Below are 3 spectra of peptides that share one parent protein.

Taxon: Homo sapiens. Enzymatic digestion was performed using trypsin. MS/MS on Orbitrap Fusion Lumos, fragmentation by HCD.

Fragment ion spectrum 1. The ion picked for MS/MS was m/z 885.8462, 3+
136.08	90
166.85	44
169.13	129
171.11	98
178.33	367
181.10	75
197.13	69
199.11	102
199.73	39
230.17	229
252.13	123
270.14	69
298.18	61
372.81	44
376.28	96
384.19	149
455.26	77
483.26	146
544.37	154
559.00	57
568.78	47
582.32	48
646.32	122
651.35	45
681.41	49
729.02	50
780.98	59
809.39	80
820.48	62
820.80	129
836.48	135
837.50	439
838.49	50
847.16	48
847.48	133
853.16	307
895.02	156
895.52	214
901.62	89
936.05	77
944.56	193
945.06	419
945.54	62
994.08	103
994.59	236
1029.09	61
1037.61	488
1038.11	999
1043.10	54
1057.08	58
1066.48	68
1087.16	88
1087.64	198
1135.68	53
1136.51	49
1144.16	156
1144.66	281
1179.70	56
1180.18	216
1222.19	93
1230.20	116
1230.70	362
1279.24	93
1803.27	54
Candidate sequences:
#1 VPTANVSVVDLTC(cam)RLEK(tmt)PAK(tmt) (0.99)
Explained peaks:
136.08	90	unassigned
166.85	44	unassigned
169.13	129	a2
171.11	98	unassigned
178.33	367	unassigned
181.10	75	unassigned
197.13	69	b2
199.11	102	unassigned
199.73	39	unassigned
230.17	229	intact tag
252.13	123	int PTA-H2O
270.14	69	int PTA
298.18	61	b3
372.81	44	unassigned
376.28	96	y1
384.19	149	int PTAN
455.26	77	a5
483.26	146	b5
544.37	154	y3
559.00	57	unassigned
568.78	47	unassigned
582.32	48	b6
646.32	122	unassigned
651.35	45	b7-H2O
681.41	49	unassigned
729.02	50	unassigned
780.98	59	y9^2
809.39	80	unassigned
820.48	62	y18^3
820.80	129	y18^3 13C
836.48	135	unassigned
837.50	439	y10^2
838.49	50	unassigned
847.16	48	unassigned
847.48	133	unassigned
853.16	307	unassigned
895.02	156	y11^2
895.52	214	y11^2 13C
901.62	89	y4
936.05	77	y12-NH3^2
944.56	193	y12^2
945.06	419	y12^2 13C
945.54	62	unassigned
994.08	103	y13^2
994.59	236	y13^2 13C
1029.09	61	y14-NH3^2
1037.61	488	y14^2
1038.11	999	y14^2 13C
1043.10	54	unassigned
1057.08	58	unassigned
1066.48	68	unassigned
1087.16	88	unassigned
1087.64	198	unassigned
1135.68	53	unassigned
1136.51	49	unassigned
1144.16	156	y16^2
1144.66	281	y16^2 13C
1179.70	56	y17^2
1180.18	216	unassigned
1222.19	93	unassigned
1230.20	116	y18^2
1230.70	362	unassigned
1279.24	93	unassigned
1803.27	54	unassigned

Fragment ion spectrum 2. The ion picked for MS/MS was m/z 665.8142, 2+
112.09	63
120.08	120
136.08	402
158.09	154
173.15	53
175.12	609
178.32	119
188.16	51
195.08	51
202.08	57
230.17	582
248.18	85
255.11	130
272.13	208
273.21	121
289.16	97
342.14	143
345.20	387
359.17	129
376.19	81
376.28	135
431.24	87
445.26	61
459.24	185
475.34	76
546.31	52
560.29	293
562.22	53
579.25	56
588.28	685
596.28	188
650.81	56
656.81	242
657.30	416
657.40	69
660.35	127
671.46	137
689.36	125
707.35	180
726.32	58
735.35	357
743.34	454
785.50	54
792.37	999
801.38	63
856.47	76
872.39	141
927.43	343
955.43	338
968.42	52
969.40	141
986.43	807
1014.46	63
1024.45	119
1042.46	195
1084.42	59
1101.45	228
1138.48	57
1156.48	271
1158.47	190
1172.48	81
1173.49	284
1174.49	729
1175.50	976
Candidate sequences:
#1 (tmt)-DNEFGYSNR (0.99)
Explained peaks:
112.09	63	immonium R-NH3
120.08	120	immonium F
136.08	402	immonium Y
158.09	154	y1-NH3
173.15	53	unassigned
175.12	609	y1
178.32	119	unassigned
188.16	51	unassigned
195.08	51	unassigned
202.08	57	int SN
230.17	582	intact tag
248.18	85	unassigned
255.11	130	unassigned
272.13	208	y2-NH3
273.21	121	unassigned
289.16	97	y2
342.14	143	unassigned
345.20	387	b1
359.17	129	y3-NH3
376.19	81	y3
376.28	135	unassigned
431.24	87	a2
445.26	61	unassigned
459.24	185	b2
475.34	76	unassigned
546.31	52	unassigned
560.29	293	a3
562.22	53	unassigned
579.25	56	y5-NH3
588.28	685	b3
596.28	188	y5
650.81	56	unassigned
656.81	242	precursor-H2O^2
657.30	416	precursor-NH3^2
657.40	69	unassigned
660.35	127	unassigned
671.46	137	unassigned
689.36	125	unassigned
707.35	180	a4
726.32	58	y6-NH3
735.35	357	b4
743.34	454	y6
785.50	54	unassigned
792.37	999	b5
801.38	63	unassigned
856.47	76	unassigned
872.39	141	y7
927.43	343	a6
955.43	338	b6
968.42	52	y8-H2O
969.40	141	y8-NH3
986.43	807	y8
1014.46	63	unassigned
1024.45	119	b7-H2O
1042.46	195	b7
1084.42	59	unassigned
1101.45	228	unassigned
1138.48	57	unassigned
1156.48	271	unassigned
1158.47	190	unassigned
1172.48	81	unassigned
1173.49	284	unassigned
1174.49	729	unassigned
1175.50	976	unassigned

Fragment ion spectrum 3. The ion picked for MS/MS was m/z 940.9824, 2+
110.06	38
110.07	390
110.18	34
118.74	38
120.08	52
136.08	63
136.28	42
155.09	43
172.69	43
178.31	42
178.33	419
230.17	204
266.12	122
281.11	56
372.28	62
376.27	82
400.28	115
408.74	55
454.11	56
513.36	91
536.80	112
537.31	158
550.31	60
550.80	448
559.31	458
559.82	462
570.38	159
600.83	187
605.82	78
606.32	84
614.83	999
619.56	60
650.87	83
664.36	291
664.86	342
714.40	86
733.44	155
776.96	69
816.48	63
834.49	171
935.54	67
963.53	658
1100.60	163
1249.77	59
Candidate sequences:
#1 (tmt)-GILGYTEHQVVSSDF (0.99)
Explained peaks:
110.06	38	unassigned
110.07	390	immonium H
110.18	34	unassigned
118.74	38	unassigned
120.08	52	immonium F
136.08	63	immonium Y
136.28	42	unassigned
155.09	43	unassigned
172.69	43	unassigned
178.31	42	unassigned
178.33	419	unassigned
230.17	204	intact tag
266.12	122	int HQ
281.11	56	y2
372.28	62	a2
376.27	82	unassigned
400.28	115	b2
408.74	55	unassigned
454.11	56	unassigned
513.36	91	b3
536.80	112	unassigned
537.31	158	unassigned
550.31	60	unassigned
550.80	448	b8^2
559.31	458	unassigned
559.82	462	unassigned
570.38	159	b4
600.83	187	unassigned
605.82	78	b9-H2O^2
606.32	84	b9-NH3^2
614.83	999	b9^2
619.56	60	unassigned
650.87	83	unassigned
664.36	291	b10^2
664.86	342	b10^2 13C
714.40	86	unassigned
733.44	155	b5
776.96	69	unassigned
816.48	63	b6-H2O
834.49	171	b6
935.54	67	a7
963.53	658	b7
1100.60	163	b8
1249.77	59	unassigned

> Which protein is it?
Glyceraldehyde-3-phosphate dehydrogenase (GAPDH, P04406).

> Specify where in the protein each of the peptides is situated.
VPTANVSVVDLTCRLEKPAK (235-254), GILGYTEHQVVSSDF (272-286), DNEFGYSNR (315-323).

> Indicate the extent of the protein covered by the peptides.
Sequence coverage is 13% (44 of 335 residues).